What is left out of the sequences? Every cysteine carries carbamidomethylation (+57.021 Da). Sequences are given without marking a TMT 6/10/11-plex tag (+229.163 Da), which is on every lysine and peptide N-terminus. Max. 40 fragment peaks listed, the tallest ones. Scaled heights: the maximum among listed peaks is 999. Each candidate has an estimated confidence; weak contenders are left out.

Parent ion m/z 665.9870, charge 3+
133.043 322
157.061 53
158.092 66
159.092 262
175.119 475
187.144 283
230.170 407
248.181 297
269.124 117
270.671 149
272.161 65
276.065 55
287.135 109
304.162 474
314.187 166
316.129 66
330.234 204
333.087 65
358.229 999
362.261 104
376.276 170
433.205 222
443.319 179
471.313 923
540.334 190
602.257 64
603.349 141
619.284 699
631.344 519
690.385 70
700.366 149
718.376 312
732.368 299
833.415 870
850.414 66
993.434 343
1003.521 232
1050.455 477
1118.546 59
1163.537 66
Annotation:
y1 175.119
y2 304.162
y3 433.205
y4 619.284
y5 732.368
y6 833.415
y8 1003.521
y9 1118.546
b1 358.229
b2 471.313
b3 631.344
b4 718.376
b6 993.434
b7 1050.455
b8 1163.537
y1-NH3 158.092
y2-NH3 287.135
y4-NH3 602.257
b4-H2O 700.366
a1 330.234
a2 443.319
a3 603.349
a4 690.385
int GLT 272.161
int CD 276.065
int WE 316.129
int CDG 333.087
imm C(cam) 133.043
imm W 159.092
whole tag 230.170
Likeliest peptide: QICSCDGLTIWEER, high
Chemical formula: C81[13C]4H135N22[15N]O28S2; Monoisotopic mass: 1994.9393 Da; Share of listed intensity explained: 85%; Backbone bonds with an ion: 13 of 13; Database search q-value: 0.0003; Source protein: Copper chaperone for superoxide dismutase (CCS, O14618); Residues: 242-255; Species: Homo sapiens; Observed mass: 1994.939 Da

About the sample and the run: This sample is of Homo sapiens origin. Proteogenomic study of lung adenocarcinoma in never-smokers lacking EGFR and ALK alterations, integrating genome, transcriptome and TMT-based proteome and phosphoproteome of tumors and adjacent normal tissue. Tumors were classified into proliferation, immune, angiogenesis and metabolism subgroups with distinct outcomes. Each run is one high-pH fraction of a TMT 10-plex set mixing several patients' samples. Sample conditions: material: lung tissue; clinical group: never-smoker lung adenocarcinoma without EGFR or ALK alteration; extract: tryptic peptides, high-pH reversed-phase fraction, global proteome; fraction: 5. Enzyme: trypsin. Acquisition details: instrument Q Exactive, fragmentation HCD.